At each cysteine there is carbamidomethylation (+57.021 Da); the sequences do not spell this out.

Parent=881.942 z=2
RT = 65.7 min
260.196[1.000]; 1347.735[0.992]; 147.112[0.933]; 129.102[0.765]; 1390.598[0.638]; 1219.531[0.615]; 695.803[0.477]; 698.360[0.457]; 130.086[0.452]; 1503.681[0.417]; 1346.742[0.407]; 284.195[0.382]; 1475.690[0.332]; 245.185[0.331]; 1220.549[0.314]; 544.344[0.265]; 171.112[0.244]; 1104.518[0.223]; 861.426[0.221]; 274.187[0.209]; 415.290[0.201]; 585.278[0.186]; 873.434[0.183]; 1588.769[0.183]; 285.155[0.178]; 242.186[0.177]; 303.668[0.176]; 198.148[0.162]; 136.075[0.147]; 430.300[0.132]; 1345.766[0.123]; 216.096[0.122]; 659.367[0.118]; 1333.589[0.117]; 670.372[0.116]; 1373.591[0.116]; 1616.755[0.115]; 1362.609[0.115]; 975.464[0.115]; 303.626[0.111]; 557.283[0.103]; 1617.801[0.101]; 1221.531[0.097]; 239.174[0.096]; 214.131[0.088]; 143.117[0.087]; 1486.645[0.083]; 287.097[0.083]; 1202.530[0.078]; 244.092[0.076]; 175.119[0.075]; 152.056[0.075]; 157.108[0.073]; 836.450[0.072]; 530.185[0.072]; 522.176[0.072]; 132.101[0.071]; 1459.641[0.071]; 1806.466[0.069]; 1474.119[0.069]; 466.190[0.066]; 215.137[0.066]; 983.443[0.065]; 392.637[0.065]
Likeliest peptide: no peptide assigned

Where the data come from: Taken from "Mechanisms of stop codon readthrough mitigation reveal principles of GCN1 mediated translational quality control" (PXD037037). Species listed for the study: Caenorhabditis elegans and Homo sapiens. The enzyme used for digestion was trypsin. These are HCD spectra acquired on Q Exactive HF.